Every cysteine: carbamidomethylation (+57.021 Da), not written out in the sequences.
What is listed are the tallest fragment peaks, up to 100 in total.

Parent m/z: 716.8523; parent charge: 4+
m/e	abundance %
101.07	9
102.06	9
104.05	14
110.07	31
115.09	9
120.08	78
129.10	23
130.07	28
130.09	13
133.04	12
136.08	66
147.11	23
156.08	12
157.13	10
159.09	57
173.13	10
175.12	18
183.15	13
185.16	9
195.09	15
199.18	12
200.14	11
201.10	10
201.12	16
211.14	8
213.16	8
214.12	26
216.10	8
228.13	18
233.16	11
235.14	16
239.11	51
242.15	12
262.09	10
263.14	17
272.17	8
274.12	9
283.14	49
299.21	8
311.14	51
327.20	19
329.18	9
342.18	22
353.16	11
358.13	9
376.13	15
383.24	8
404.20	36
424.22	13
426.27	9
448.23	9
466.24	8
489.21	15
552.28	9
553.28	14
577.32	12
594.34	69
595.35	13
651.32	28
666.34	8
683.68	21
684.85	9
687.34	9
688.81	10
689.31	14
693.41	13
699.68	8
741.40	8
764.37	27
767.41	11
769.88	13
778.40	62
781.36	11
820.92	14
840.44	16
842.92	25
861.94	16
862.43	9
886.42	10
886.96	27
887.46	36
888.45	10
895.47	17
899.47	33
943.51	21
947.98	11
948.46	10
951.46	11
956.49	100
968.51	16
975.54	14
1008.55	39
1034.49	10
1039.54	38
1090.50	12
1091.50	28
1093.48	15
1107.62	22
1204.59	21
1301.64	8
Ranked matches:
- FYIQGGDWGSLICTNIAQM[Oxidation]VPNHVK (firm)
Modified residues: oxidation on M19 | Molecular formula: C128H194N34O37S2 | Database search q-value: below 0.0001 | Protein's organism: Mus musculus | Measured neutral mass: 2863.380 Da
Fragment assignments: 101.07 = imm(Q); 104.05 = imm(M); 110.07 = imm(H); 120.08 = imm(F); 129.10 = y1-H2O; 130.09 = y1-NH3; 133.04 = imm(C(cam)); 136.08 = imm(Y); 147.11 = y1; 159.09 = imm(W); 283.14 = a2; 311.14 = b2; 329.18 = int(TNI); 376.13 = int(CTN); 383.24 = y3; 424.22 = b3; 448.23 = int(VPNH); 489.21 = int(ICTN); 552.28 = b4; 594.34 = y5; 693.41 = y6; 764.37 = y13++; 781.36 = b7; 820.92 = y14++; 840.44 = y7; 951.46 = y8-NH3; 968.51 = y8; 975.54 = y9-CH4SO; 1039.54 = y9; 1093.48 = b10-H2O

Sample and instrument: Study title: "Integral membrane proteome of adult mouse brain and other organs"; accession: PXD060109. The material is from Mus musculus. Conditions of this sample: genotype: wild type; material: lung; extract: integral membrane fraction (carbonate-extracted); time: adult. For digestion, trypsin was used.